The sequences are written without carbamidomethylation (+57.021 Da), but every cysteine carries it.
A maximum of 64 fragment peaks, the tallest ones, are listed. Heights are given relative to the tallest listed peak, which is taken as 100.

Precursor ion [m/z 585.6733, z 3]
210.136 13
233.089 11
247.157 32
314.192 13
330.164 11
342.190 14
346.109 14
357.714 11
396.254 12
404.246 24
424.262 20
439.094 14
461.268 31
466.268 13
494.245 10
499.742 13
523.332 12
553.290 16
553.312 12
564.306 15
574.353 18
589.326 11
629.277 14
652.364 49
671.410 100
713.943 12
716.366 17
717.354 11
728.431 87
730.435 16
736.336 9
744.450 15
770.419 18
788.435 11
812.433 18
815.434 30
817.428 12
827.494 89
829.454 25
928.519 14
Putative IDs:
1) VPNLVEYLVGPLGSGLK (0.99)
Formula: C82H135N19O23; Precursor error: +0.1 ppm; Intensity explained: 55%; Bonds covered: 10 of 16; Measured neutral mass: 1753.998 Da; Order not fixed by the main ion series: V1-L4, S14-K17
Explained peaks:
y4: 404.246
b4: 424.262
y5: 461.268
b5: 523.332
y6: 574.353
b6: 652.364
y7: 671.410
internal-PNLVEY: 716.366
y8: 728.431
b7: 815.434
y9: 827.494
b8: 928.519

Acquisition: The sample material stems from Arabidopsis thaliana. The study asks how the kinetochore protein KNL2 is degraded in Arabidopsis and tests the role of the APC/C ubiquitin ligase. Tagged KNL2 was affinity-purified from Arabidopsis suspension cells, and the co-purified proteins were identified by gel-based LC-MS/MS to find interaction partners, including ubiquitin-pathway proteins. Conditions of this sample: extract: IgG bead affinity purification, in-gel tryptic digest. The sample was digested using trypsin. Acquisition instrument: maXis.